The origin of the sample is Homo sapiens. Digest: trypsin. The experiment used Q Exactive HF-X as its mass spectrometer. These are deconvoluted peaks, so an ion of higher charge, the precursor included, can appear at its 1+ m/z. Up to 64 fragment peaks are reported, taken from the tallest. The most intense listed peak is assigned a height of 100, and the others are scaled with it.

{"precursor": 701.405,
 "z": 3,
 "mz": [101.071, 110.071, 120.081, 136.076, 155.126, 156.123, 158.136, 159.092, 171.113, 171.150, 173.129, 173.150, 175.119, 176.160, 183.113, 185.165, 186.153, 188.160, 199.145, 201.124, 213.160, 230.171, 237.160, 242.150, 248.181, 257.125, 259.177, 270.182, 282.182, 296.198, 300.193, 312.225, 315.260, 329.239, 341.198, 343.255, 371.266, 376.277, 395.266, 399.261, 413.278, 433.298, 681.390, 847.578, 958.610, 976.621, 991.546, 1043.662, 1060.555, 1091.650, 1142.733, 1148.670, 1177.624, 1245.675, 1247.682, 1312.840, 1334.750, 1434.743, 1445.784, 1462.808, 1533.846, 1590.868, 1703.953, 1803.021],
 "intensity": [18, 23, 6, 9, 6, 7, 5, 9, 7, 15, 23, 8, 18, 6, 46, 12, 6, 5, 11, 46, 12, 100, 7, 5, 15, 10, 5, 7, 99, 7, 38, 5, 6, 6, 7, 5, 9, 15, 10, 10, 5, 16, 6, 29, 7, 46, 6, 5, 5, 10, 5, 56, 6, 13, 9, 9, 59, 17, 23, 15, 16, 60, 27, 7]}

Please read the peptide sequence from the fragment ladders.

The precursor ion at m/z 701.405 carries charge 3+, so its neutral mass is 2101.193 Da.

From a start of water plus a proton (19.018), the y ions read from the C-terminal end:
y1 376.277: +357.259 = K(+229.16)
y2 433.298: +57.021 = G
y4 847.578: +414.280 = a mass that would fit G + K(+229.16)
y5 976.621: +129.043 = E
y6 1091.650: +115.029 = D
y7 1148.670: +57.020 = G
y8 1334.750: +186.080 = W
y9 1462.808: +128.058 = Q
y10 1533.846: +71.038 = A
y11 1590.868: +57.022 = G
y12 1703.953: +113.085 = L/I
y13 1803.021: +99.068 = V
MH+ exceeds the last y ion by 299.18, corresponding to a mass that would fit L/I + W

b ladder from the N-terminus, baseline proton = 1.007:
b2 201.124: +200.117 = a mass that would fit L/I + S, or T + V
b3 300.193: +99.069 = V
b4 399.261: +99.068 = V

From these steps alone: [200.117]VVLGAQWGDE[414.280]GK(+229.16). Leu and Ile weigh the same, so both are written L.

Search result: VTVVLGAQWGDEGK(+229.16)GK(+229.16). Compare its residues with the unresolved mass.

200.117: VT, 200.116 by calculation
414.280: GK(+229.16), 414.279 by calculation
The whole peptide comes to 2101.194 Da, against 2101.193 measured.

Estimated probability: 0.99
Marked peaks: [(230.171, "tag ion"), (282.182, "b3-H2O"), (1590.868, "y11"), (1334.750, "y8"), (1148.670, "y7"), (201.124, "b2"), (183.113, "b2-H2O"), (976.621, "y5"), (300.193, "b3"), (847.578, "y4"), (1703.953, "y12"), (1445.784, "y9-NH3"), (173.129, "a2"), (101.071, "immonium Q"), (433.298, "y2"), (1533.846, "y10"), (1462.808, "y9"), (171.150, "internal VV-CO"), (376.277, "y1"), (185.165, "internal VL-CO"), (213.160, "internal VL"), (199.145, "internal VV"), (1091.650, "y6"), (257.125, "internal GAQ"), (399.261, "b4"), (371.266, "a4"), (159.092, "immonium W"), (171.113, "internal LG"), (958.610, "y5-H2O"), (270.182, "internal VLG"), (1803.021, "y13"), (242.150, "internal LGA"), (413.278, "internal TVVL")]